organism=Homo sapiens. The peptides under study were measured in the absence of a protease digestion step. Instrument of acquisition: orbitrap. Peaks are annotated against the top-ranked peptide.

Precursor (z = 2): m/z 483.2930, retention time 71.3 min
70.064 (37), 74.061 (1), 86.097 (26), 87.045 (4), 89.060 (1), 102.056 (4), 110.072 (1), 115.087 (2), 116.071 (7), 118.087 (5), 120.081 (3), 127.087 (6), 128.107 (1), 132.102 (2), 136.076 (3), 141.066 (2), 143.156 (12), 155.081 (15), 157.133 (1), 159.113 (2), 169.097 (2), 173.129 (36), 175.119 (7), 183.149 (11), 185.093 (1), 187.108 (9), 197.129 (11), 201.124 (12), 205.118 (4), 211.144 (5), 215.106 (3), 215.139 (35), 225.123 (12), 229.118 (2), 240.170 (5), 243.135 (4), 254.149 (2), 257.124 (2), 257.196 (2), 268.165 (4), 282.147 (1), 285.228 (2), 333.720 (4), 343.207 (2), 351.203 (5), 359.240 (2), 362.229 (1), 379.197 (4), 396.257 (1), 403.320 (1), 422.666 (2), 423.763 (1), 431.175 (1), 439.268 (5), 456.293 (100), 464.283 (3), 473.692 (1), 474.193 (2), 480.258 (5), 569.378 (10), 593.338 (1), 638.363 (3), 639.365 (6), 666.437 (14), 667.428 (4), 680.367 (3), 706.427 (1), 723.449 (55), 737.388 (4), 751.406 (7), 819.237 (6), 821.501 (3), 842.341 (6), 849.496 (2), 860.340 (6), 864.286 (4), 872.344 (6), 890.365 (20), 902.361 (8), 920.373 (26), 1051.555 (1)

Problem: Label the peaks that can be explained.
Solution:
- y1+, 175.119
- y3+, 359.240
- y4+, 456.293
- y5+, 569.378
- y6+, 666.437
- y6++, 333.720
- y7+, 723.449
- y7++, 362.229
- b2+, 243.135
- y4-NH3+, 439.268
- y7-NH3+, 706.427
- b2-H2O+, 225.123
- b3-H2O+, 282.147
- b4-H2O+, 379.197
- a1+, 102.056
- a2+, 215.139
- internal GP-CO, 127.087
- internal GP, 155.081
- internal PA, 169.097
- internal PL-CO, 183.149
- internal PL, 211.144
- internal LGP, 268.165
- immonium P, 70.064
- immonium L/I, 86.097

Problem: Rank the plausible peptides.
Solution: ELGPLPALR
Confidence: almost certain
Other possibilities: none in contention

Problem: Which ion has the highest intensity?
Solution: The peak at m/z 456.293 is the ion y4+, which here means the last 4 residues (PALR), charge 1+.